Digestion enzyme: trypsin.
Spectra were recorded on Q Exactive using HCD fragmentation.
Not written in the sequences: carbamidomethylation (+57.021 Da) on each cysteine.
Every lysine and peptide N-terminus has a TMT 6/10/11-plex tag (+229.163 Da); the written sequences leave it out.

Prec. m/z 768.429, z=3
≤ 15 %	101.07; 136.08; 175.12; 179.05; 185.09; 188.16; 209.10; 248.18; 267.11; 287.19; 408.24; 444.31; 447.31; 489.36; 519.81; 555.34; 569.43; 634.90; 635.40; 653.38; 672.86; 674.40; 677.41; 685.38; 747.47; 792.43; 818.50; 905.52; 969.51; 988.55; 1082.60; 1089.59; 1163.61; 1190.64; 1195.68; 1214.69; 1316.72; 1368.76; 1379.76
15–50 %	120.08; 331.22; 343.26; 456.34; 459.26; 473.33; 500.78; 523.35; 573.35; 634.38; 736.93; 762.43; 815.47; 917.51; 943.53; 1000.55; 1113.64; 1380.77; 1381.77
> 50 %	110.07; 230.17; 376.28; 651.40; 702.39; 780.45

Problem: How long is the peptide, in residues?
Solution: Its length is 16 residues.

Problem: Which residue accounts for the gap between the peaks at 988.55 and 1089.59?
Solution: The gap amounts to 101.04; the matching residue is threonine (T) at residue mass 101.05.

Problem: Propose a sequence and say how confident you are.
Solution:
1. TIEEIQGLTTAHEQFK [very strong, 99%]

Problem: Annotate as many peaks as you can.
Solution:
101.07  imm Q
110.07  imm H
120.08  imm F
209.10  internal AH
230.17  intact tag
267.11  internal HE
331.22  b1
376.28  y1
444.31  b2
459.26  y5^2
523.35  y2
573.35  b3
634.38  y3-NH3
651.40  y3
674.40  a4
702.39  b4
780.45  y4
815.47  b5
917.51  y5
943.53  b6
988.55  y6
1000.55  b7
1089.59  y7
1113.64  b8
1190.64  y8
1214.69  b9
1368.76  b11-H2O

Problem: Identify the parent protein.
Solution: Alpha-actinin-1 (ACTN1, P12814), residues 540 to 555.

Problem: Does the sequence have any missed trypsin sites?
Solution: None present.

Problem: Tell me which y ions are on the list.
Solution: y1, y2, y3, y4, y5, y6, y7 and y8.

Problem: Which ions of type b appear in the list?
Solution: b1, b2, b3, b4, b5, b6, b7, b8 and b9.